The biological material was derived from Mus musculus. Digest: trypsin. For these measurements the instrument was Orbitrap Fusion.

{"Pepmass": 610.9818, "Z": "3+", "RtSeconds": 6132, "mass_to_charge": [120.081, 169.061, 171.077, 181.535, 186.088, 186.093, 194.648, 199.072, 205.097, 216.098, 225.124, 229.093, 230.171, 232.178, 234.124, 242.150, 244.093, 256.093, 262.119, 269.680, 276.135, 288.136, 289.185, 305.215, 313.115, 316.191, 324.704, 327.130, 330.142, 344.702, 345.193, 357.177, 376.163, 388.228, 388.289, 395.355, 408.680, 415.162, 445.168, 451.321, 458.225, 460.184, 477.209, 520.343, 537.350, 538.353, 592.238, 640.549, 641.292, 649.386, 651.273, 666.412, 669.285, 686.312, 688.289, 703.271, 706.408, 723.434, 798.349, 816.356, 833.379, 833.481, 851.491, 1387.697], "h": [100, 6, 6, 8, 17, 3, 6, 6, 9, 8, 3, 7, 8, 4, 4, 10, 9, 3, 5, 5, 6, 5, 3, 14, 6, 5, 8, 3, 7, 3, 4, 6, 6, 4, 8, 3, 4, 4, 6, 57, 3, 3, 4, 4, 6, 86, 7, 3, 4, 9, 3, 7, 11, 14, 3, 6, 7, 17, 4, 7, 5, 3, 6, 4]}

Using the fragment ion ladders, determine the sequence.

The precursor at m/z 610.9818, charge 3+, has a neutral mass of 1829.924 Da.

y-ion ladder, read starting at the C-terminus, from H2O plus a proton (19.018):
y1 451.321: +432.303 = K(+304.21)
y2 538.353: +87.032 = S
y3 666.412: +128.059 = Q
y4 723.434: +57.022 = G
y? 851.491: +128.057 = a gap that may be Q, or A + G (this step gives no order)
From the last y ion up to MH+: 979.44 = a stretch that the mass alone does not identify

b ladder as read from the N-terminus, with a proton (1.007) as the base:
b2 242.150: +241.143 = a gap that may be L/I + Q (this step gives no order)
b3 357.177: +115.027 = D
b4 458.225: +101.048 = T
b6 686.312: +228.087 = a gap that may be M + P, or N + N (this step gives no order)
b7 833.379: +147.067 = F

Between the cleavages of b 833.379 and y 851.491, by the precursor mass: 147.07 = F

Reading, N- to C-terminus: [241.143 Da]DT[228.087 Da]FF[128.057 Da]GQSK[+304.2071] (unresolved stretches are given as masses).

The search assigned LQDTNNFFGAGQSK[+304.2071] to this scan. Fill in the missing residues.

241.143 = LQ (calculated 241.143)
228.087 = NN (calculated 228.086)
128.057 = GA (calculated 128.059)
Peptide mass: 1829.923 Da (calculated).

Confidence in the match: 99%
Marked peaks: 451.32 y1, 538.35 y2, 269.68 y2^2+, 666.41 y3, 723.43 y4, 851.49 y6, 242.15 b2, 357.18 b3, 458.23 b4, 686.31 b6, 833.38 b7, 520.34 y2-H2O, 649.39 y3-NH3, 324.70 y3-H2O^2+, 706.41 y4-NH3, 833.48 y6-H2O, 225.12 b2-NH3, 669.29 b6-NH3, 816.36 b7-NH3, 186.09 int GQ, 205.10 int FG, 216.10 int TN, 229.09 int NN, 234.12 int NF-CO, 244.09 int QD, 262.12 int NF, 276.14 int FGA, 330.14 int TNN, 376.16 int NNF, 445.17 int DTNN, 477.21 int TNNF, 120.08 immonium F, 305.22 tag ion